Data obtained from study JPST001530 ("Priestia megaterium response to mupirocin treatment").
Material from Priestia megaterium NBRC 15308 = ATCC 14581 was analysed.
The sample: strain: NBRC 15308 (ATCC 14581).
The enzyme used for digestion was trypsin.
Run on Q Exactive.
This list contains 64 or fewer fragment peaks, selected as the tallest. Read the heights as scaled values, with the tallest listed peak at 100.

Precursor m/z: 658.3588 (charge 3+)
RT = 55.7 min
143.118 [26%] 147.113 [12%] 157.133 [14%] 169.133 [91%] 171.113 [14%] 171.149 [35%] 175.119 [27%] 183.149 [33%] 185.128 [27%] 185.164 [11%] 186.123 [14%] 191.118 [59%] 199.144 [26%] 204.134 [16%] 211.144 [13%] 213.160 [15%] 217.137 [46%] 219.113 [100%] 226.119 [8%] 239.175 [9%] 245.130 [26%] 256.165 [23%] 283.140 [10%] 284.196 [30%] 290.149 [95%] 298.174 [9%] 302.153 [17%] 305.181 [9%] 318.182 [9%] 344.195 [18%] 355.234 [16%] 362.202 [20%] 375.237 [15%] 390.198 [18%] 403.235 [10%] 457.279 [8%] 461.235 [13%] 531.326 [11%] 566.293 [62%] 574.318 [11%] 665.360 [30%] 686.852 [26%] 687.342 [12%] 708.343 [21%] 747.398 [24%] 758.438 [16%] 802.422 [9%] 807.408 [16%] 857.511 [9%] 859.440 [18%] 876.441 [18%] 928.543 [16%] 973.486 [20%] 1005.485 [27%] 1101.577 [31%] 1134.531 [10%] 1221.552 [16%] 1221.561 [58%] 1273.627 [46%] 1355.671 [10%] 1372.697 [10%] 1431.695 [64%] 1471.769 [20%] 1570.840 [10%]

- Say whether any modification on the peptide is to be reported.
  No.

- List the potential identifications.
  {"FAALVVVGDKNGHVGFGTGK": "very high"}

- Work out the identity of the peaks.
  147.113	y1
204.134	y2
305.181	y3
362.202	y4
566.293	y6
665.360	y7
802.422	y8
859.440	y9
973.486	y10
1101.577	y11
1273.627	y13
1372.697	y14
686.852	y14++
1471.769	y15
1570.840	y16
219.113	b2
290.149	b3
403.235	b4
186.123	y2-H2O
344.195	y4-H2O
1355.671	y14-NH3
191.118	a2
375.237	a4
157.133	internal AL-CO
171.149	internal VV-CO
185.128	internal AL
185.164	internal LV-CO
199.144	internal VV
213.160	internal LV
256.165	internal AAL
284.196	internal ALV
355.234	internal AALV
Apparently also in the isolation window: IMGIEPISEEESEEVKR, 3+, precursor 658.99. Ions: y1 175.119, b2 245.130, b3 302.153, y4 531.326, y6 747.398, y7 876.441, y8 1005.485, y9 1134.531, y10 1221.561, y12 1431.695